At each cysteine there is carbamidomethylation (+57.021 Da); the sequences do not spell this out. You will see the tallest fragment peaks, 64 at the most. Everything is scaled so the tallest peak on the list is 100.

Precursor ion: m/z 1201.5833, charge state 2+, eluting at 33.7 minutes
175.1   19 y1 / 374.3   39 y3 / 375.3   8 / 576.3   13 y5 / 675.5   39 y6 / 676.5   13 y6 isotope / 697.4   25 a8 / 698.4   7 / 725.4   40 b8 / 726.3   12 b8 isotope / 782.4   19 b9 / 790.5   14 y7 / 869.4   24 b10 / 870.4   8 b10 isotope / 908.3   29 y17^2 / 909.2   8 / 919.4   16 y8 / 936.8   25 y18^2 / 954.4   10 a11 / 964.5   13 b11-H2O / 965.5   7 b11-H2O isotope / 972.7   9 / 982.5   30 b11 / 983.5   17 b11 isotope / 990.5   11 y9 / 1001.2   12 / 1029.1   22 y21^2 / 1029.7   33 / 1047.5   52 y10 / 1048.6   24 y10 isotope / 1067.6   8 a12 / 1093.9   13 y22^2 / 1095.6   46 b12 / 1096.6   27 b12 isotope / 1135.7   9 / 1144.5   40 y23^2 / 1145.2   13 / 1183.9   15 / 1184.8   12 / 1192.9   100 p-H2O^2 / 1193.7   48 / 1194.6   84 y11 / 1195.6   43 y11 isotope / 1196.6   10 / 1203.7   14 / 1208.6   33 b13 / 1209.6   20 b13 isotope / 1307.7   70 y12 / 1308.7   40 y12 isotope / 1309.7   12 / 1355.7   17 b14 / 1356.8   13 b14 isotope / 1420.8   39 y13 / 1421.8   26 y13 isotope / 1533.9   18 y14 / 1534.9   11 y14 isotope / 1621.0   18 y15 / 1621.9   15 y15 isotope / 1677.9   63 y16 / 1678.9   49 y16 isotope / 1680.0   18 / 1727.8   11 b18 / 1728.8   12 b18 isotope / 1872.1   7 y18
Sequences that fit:
1) DTEGGAGHGSLIIFGAEDVSDAKR [very high, 99%]
Calculated mass: 2401.1510 Da; Share of listed intensity explained: 86%; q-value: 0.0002; Observed mass: 2401.152 Da

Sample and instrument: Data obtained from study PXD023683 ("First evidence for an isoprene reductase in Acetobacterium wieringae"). Sample conditions: organism: enrichment culture (Acetobacterium wieringae and Comamonas sp.); material: cells; medium: H2/bicarbonate minimal medium; treatment: isoprene; time: 10 days. Cleavage enzyme: trypsin. Data were collected with HCD fragmentation on Orbitrap Fusion Lumos. Fragment masses are of low resolution, good to about 0.5 m/z.